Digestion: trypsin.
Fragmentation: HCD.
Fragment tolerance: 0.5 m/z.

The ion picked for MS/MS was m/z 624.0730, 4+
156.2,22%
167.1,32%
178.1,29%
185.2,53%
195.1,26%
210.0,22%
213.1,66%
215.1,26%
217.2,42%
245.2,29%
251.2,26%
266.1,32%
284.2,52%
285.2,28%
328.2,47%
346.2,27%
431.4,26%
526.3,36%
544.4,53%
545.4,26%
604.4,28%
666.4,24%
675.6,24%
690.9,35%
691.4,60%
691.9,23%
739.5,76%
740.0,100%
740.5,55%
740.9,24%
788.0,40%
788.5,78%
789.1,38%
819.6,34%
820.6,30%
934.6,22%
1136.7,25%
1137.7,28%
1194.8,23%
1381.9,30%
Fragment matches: 284.2 y2; 431.4 y3; 544.4 y4; 691.4 y5; 346.2 y5++; 819.6 y6; 934.6 y7; 1136.7 y9; 690.9 y11++; 739.5 y12++; 788.0 y13++; 213.1 b2; 266.1 y2-H2O; 185.2 a2
Matches:
- LVVDETYVPPPFSDDKFIFHK: firm, 99%
Mods: none
Calculated monoisotopic mass: 2492.2628 Da
Mass error: +0.1 ppm
Backbone bonds with an ion: 11 of 20
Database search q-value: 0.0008
Neutral mass: 2492.263 Da
Order not shown by the fragments: L1-V2, V3-V8, P11-F12, S13-D14, H20-K21